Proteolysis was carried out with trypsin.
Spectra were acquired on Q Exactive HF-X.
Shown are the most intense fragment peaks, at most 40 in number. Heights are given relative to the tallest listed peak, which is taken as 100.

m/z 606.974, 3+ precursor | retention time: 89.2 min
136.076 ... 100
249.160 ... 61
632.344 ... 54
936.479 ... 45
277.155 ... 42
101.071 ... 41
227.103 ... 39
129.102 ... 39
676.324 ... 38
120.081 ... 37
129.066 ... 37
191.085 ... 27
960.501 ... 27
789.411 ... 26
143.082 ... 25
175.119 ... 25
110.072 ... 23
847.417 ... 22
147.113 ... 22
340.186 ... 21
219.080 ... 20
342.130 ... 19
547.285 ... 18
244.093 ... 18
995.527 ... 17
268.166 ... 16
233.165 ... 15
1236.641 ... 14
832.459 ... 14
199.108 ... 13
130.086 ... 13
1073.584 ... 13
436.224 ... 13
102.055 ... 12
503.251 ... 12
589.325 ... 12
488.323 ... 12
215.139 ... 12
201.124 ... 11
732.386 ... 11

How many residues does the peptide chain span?
The peptide is 16 residues long.

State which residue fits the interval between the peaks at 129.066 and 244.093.
Gap of 115.027 observed, consistent with residue mass 115.027 for aspartate (D).

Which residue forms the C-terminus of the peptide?
K (lysine).

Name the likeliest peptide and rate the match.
{"GADPEIYLLDEDKNVK": "99%"}

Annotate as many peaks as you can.
| m/z | ion |
|---|---|
| 101.071 | a2 |
| 102.055 | imm. E |
| 129.066 | b2 |
| 129.102 | y1-H2O |
| 130.086 | y1-NH3 |
| 136.076 | imm. Y |
| 147.113 | y1 |
| 244.093 | b3 |
| 340.186 | int. PEI |
| 342.130 | int. DPE |
| 488.323 | y4 |
| 503.251 | int. PEIY |
| 732.386 | y6 |
| 847.417 | y7 |
| 960.501 | y8 |
| 1073.584 | y9 |
| 1236.641 | y10 |

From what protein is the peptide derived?
Chitin-binding type-4 domain-containing protein (DPMN_153369, A0A9D4FNR9, Dreissena polymorpha), residues 52 to 67.

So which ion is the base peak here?
The signal at m/z 136.076 corresponds to imm. Y, namely the immonium ion of tyrosine.